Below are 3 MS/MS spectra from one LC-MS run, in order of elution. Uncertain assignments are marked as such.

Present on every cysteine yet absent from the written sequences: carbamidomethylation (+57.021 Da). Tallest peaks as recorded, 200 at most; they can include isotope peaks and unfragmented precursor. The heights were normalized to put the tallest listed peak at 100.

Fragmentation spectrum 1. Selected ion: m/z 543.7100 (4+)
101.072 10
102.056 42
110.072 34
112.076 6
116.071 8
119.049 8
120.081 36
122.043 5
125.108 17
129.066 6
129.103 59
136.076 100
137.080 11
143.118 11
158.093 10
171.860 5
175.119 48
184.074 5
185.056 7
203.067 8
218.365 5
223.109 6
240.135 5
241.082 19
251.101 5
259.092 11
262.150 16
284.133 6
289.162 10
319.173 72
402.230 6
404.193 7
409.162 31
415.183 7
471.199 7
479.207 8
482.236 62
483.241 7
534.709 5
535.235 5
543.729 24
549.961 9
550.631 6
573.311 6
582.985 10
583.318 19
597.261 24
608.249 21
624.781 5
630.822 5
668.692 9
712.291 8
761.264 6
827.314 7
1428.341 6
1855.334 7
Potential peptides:
  KFNHDGEEEEEDDDYGSR selected as M+1 | 70%
  KFN(+0.98)HDGEEEEEDDDYGSR | 20%
Interpreted peaks (top candidate): 102.06 is E immonium; 110.07 is H immonium; 120.08 is F immonium; 136.08 is Y immonium; 137.08 is Y immonium 13C; 158.09 is y1-NH3; 175.12 is y1; 241.08 is internal EE-H2O; 259.09 is internal EE; 262.15 is y2; 319.17 is y3; 479.21 is b8²⁺; 482.24 is y4; 483.24 is y4 13C; 597.26 is y5; 608.25 is b10²⁺; 712.29 is y6; 827.31 is y7

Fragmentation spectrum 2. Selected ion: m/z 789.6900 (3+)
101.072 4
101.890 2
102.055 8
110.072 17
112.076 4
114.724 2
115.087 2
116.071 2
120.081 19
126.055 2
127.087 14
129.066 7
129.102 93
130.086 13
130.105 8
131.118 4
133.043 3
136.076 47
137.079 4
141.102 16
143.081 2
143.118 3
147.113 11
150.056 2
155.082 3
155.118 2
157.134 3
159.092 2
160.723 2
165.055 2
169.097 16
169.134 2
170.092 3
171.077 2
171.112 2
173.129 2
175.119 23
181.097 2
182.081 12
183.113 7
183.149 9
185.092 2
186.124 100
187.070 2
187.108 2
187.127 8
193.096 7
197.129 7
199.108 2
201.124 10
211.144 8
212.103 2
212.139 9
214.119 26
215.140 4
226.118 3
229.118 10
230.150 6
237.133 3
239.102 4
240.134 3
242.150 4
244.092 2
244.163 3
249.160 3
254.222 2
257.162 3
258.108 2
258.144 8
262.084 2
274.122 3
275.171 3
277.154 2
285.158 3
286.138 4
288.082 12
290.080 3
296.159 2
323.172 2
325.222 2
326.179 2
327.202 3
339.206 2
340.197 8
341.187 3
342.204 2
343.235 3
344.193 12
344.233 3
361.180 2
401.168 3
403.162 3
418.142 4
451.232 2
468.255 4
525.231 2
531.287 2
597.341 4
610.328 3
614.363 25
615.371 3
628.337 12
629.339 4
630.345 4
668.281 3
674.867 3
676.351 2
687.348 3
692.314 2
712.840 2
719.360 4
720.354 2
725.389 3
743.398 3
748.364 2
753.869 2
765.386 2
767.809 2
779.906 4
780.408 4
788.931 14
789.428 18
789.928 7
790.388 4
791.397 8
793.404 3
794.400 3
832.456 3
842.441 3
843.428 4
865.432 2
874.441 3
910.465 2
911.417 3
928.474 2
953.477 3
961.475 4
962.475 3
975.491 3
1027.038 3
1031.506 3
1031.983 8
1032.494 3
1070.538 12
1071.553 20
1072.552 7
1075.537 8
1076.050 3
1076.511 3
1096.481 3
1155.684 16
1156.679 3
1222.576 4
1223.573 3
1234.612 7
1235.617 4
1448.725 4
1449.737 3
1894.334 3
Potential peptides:
  NVIDGDLCEQ(+0.98)FNSMEPNKQK | 90%
  NVIDGDLCEQFN(+0.98)SMEPNKQK | 5%
Error: -1.6 ppm
Order not shown by the fragments: N1-V2, D4-Q10, F11-N12, P16-K18
Interpreted peaks (top candidate): 101.07 is Q immonium; 102.06 is E immonium; 120.08 is F immonium; 129.10 is y1-H2O; 130.09 is y1-NH3; 130.11 is y1-H2O 13C; 133.04 is C(cam) immonium; 147.11 is y1; 186.12 is a2; 187.13 is a2 13C; 214.12 is b2; 257.16 is y2-H2O; 258.14 is y2-NH3; 275.17 is y2; 286.14 is internal IDG; 288.08 is internal DGD; 327.20 is b3; 340.20 is internal PNK; 401.17 is internal IDGD; 403.16 is internal LCE; 468.26 is internal PNKQ; 597.34 is y5-NH3; 614.36 is y5; 615.37 is y5 13C; 725.39 is y6-H2O; 743.40 is y6; 874.44 is y7; 961.48 is y8; 962.48 is y8 13C; 1222.58 is y10; 1223.57 is y10 13C

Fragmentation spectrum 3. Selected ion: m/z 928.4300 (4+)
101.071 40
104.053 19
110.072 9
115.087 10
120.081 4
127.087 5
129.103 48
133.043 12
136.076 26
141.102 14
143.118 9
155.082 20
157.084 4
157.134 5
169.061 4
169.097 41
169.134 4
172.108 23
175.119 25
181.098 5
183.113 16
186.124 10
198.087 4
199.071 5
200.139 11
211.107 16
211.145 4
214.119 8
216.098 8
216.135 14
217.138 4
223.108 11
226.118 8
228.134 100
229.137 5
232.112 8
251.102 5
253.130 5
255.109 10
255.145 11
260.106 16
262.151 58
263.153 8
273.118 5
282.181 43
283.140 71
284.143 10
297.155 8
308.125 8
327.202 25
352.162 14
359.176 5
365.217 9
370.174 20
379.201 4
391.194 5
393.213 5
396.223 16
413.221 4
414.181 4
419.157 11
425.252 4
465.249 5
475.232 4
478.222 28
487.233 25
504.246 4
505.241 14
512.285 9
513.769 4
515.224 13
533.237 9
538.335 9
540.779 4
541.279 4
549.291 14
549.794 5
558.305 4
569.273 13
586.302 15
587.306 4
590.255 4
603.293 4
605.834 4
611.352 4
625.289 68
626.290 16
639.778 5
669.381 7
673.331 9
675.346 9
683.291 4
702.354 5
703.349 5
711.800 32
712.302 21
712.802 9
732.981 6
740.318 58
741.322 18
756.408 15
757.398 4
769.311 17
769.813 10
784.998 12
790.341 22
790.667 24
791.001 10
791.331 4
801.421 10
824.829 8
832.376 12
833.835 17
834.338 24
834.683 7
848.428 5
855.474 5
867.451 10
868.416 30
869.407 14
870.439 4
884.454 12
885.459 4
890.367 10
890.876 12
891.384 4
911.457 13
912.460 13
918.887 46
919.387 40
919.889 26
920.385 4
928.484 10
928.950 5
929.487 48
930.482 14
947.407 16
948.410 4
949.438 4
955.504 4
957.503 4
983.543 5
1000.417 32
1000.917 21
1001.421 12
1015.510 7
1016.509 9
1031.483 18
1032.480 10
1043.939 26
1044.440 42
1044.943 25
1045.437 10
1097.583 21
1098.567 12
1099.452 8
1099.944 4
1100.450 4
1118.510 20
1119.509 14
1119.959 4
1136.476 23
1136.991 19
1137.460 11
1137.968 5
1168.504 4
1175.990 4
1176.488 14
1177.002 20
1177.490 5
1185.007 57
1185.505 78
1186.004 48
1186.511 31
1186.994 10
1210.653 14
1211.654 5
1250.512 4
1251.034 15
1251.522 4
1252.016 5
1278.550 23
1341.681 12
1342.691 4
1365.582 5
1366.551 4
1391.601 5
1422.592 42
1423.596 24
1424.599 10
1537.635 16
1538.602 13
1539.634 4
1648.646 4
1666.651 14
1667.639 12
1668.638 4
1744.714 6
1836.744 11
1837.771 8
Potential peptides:
  LNVCVSKQPAIMPGQSYGLEDGSCSYKDFSESR selected as M+1 | 90%
Order not shown by the fragments: L1-N2, G14-Q15
Interpreted peaks: 101.07 is Q immonium; 104.05 is M immonium; 120.08 is F immonium; 127.09 is internal PG-CO; 133.04 is C(cam) immonium; 136.08 is Y immonium; 141.10 is internal PA-CO; 155.08 is internal PG; 169.10 is internal PA; 175.12 is y1; 186.12 is internal NV-CO; 198.09 is internal QS-H2O; 200.14 is a2; 211.11 is b2-NH3; 214.12 is internal NV; 216.10 is internal QS; 216.14 is internal SK; 217.14 is internal SK 13C; 223.11 is internal SY-CO; 226.12 is internal QP; 228.13 is b2; 229.14 is b2 13C; 232.11 is internal VC-CO; 251.10 is internal SY; 255.11 is internal GQS-H2O; 260.11 is internal VC; 262.15 is y2; 263.15 is y2 13C; 273.12 is internal GQS; 282.18 is internal PAI; 283.14 is internal PGQ; 284.14 is internal PGQ 13C; 297.16 is internal QPA; 308.13 is internal SYG; 327.20 is b3; 359.18 is internal VCV; 370.17 is internal PGQS; 391.19 is y3; 413.22 is internal PAIM; 414.18 is internal MPGQ; 425.25 is internal KQPA; 465.25 is b8²⁺; 475.23 is internal CVSK; 478.22 is y4; 487.23 is b4; 513.77 is b9²⁺; 533.24 is internal PGQSY; 540.78 is b10-NH3²⁺; 541.28 is b10-NH3²⁺ 13C; 549.29 is b10²⁺; 549.79 is b10²⁺ 13C; 558.31 is a5; 569.27 is b5-NH3; 586.30 is b5; 587.31 is b5 13C; 590.26 is internal PGQSYG; 605.83 is b11²⁺; 625.29 is y5; 626.29 is y5 13C; 639.78 is y10²⁺; 673.33 is b6; 683.29 is y11²⁺; 711.80 is y12²⁺; 712.30 is y12²⁺ 13C; 712.80 is y12²⁺ 13C2; 740.32 is y6; 741.32 is y6 13C; 769.31 is y13²⁺; 769.81 is y13²⁺ 13C; 790.34 is y21³⁺; 801.42 is b7; 824.83 is y14-H2O²⁺; 833.84 is y14²⁺; 834.34 is y14²⁺ 13C; 868.42 is y7; 890.37 is y15²⁺; 890.88 is y15²⁺ 13C; 891.38 is y15²⁺ 13C2; 912.46 is b8-NH3; 918.89 is y16²⁺; 919.39 is y16²⁺ 13C; 919.89 is y16²⁺ 13C2; 920.39 is y16²⁺ 13C3; 1000.42 is y17²⁺; 1000.92 is y17²⁺ 13C; 1001.42 is y17²⁺ 13C2; 1031.48 is y8; 1032.48 is y8 13C; 1043.94 is y18²⁺; 1044.44 is y18²⁺ 13C; 1044.94 is y18²⁺ 13C2; 1045.44 is y18²⁺ 13C3; 1097.58 is b10; 1099.45 is y19-NH3²⁺; 1099.94 is y19-NH3²⁺ 13C; 1100.45 is y19-NH3²⁺ 13C2; 1118.51 is y9; 1119.51 is y9 13C; 1136.48 is y20²⁺; 1175.99 is y21-H2O²⁺; 1176.49 is y21-NH3²⁺; 1185.01 is y21²⁺; 1185.51 is y21²⁺ 13C; 1186.00 is y21²⁺ 13C2; 1186.51 is y21²⁺ 13C3; 1210.65 is b11; 1211.65 is b11 13C; 1250.51 is y22²⁺; 1278.55 is y10; 1341.68 is b12; 1342.69 is b12 13C; 1365.58 is y11; 1422.59 is y12; 1423.60 is y12 13C; 1424.60 is y12 13C2; 1537.64 is y13; 1648.65 is y14-H2O; 1666.65 is y14; 1836.74 is y16

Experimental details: Sample source (organism): Homo sapiens. Sample conditions: material: peripheral blood mononuclear cells; treatment: untreated control; extract: nuclear proteins; method: Q Exactive LC-MS/MS. Enzyme: trypsin. Acquired with HCD fragmentation.